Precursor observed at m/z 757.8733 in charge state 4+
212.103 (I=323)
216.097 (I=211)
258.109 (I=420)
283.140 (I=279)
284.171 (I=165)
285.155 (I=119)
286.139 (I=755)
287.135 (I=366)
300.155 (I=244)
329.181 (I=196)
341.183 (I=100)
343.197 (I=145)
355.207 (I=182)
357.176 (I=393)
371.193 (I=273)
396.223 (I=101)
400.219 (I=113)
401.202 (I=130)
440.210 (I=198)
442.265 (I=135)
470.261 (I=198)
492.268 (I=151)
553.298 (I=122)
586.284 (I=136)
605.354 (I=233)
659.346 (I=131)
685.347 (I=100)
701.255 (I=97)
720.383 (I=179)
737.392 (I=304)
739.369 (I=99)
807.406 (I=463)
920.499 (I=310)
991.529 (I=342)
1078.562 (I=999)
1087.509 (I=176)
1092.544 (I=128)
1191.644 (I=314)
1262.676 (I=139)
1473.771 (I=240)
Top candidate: VADALTNAVAH(ox)VDDM(ox)PNALSALSDLHAHK (0.70)
Precursor neutral mass: 3027.464 Da
Fragment assignments:
212.103 (I=323) <int. PN>
216.097 (I=211) <int. TN>
258.109 (I=420) <int. ADA>
283.140 (I=279) <int. PNA>
284.171 (I=165) <y2>
285.155 (I=119) <int. NAV>
286.139 (I=755) <b3>
287.135 (I=366) <int. TNA>
300.155 (I=244) <int. DAL>
329.181 (I=196) <a4>
341.183 (I=100) <unknown>
343.197 (I=145) <int. ALSA>
355.207 (I=182) <y3>
357.176 (I=393) <b4>
371.193 (I=273) <int. ADAL>
396.223 (I=101) <int. PNAL>
400.219 (I=113) <int. ALTN>
401.202 (I=130) <int. DALT>
440.210 (I=198) <unknown>
442.265 (I=135) <a5>
470.261 (I=198) <b5>
492.268 (I=151) <y4>
553.298 (I=122) <b6-H2O>
586.284 (I=136) <unknown>
605.354 (I=233) <y5>
659.346 (I=131) <unknown>
685.347 (I=100) <b7>
701.255 (I=97) <unknown>
720.383 (I=179) <y6>
737.392 (I=304) <y14²⁺>
739.369 (I=99) <b8-NH3>
807.406 (I=463) <y7>
920.499 (I=310) <y8>
991.529 (I=342) <y9>
1078.562 (I=999) <y10>
1087.509 (I=176) <y20²⁺>
1092.544 (I=128) <unknown>
1191.644 (I=314) <y11>
1262.676 (I=139) <y12>
1473.771 (I=240) <y14>

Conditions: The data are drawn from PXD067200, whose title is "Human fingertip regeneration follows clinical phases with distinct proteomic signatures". The sample originates from Homo sapiens. Recorded for this sample: material: wound fluid; clinical group: fingertip amputation wound; treatment: silicone finger cap. Digestion: trypsin. Analysis was carried out on Q Exactive HF.